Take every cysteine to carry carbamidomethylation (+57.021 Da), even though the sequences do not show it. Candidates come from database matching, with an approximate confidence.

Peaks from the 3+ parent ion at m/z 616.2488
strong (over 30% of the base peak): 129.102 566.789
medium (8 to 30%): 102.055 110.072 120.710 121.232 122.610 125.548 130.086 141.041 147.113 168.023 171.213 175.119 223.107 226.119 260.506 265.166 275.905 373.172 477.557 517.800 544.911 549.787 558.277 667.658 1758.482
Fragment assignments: none made
Interpretation: no reliable match
Precursor neutral mass: 1845.725 Da

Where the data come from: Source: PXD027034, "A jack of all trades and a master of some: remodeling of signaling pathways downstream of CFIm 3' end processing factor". Organism(s): Homo sapiens. Mass spectrometer used: Q Exactive HF.